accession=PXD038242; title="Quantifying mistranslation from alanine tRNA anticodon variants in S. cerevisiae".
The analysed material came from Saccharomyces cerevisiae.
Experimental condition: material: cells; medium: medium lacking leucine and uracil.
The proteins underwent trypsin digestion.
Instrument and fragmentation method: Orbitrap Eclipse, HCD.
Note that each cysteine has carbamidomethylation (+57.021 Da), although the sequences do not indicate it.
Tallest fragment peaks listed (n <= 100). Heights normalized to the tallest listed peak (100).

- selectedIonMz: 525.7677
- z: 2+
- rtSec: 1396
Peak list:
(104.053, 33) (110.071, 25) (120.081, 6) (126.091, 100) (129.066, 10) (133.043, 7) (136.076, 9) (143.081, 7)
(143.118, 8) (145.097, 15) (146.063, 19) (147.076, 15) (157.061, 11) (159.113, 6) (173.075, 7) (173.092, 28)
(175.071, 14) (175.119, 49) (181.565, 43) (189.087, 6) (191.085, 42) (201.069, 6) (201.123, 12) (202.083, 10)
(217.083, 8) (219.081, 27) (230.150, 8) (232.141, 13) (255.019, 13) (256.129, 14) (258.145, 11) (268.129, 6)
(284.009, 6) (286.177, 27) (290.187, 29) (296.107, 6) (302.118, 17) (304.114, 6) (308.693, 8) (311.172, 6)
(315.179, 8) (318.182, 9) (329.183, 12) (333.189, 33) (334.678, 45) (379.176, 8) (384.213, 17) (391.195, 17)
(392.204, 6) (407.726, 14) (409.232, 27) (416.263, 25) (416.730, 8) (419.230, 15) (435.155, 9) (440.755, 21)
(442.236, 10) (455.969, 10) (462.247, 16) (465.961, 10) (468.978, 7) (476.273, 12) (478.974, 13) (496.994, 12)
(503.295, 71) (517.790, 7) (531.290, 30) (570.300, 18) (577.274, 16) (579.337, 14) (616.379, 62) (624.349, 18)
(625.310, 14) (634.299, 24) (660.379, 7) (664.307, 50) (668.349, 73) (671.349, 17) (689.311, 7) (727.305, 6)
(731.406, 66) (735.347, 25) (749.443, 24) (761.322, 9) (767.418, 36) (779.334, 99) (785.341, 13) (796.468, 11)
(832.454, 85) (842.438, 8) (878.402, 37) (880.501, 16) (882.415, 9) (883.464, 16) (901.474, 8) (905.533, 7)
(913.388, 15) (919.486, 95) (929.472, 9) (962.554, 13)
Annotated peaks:
ion	m/z
y1 +R	175.119
y2 +G	232.141
y3 +T	333.189
y4 +K(ac)	503.295
y5 +I	616.379
y5^2	308.693
y6 +D	731.406
y7 +T	832.454
y7^2	416.730
y8 +S	919.486
b2 +MS	219.081
b4 +TD	435.155
y3-H2O	315.179
y7-H2O^2	407.726
y8-H2O	901.474
b2-H2O	201.069
b3-H2O	302.118
a2	191.085
internal STD	304.114
internal K(ac)TG-H2O	311.172
internal K(ac)TG	329.183
immonium M	104.053
immonium K(ac)-NH3	126.091
immonium K(ac)	143.118
Sequence: MSTDIK(ac)TGR
Reliability: 99%
Competing matches: none found
Molecular formula: C42H75N13O16S
Intensity explained: 37%
Backbone bonds with an ion: 8 of 8
Protein: mRNA-capping enzyme subunit beta (CET1, O13297)
Position in protein: 394-402
Species: Saccharomyces cerevisiae
Neutral mass: 1049.521 Da
Probably mixed in: SSVDSWSER, charge 2, m/z 526.74; its peaks: b2 175.071, y3 391.195, y4 577.274, y5 664.307, y6 779.334, y7 878.402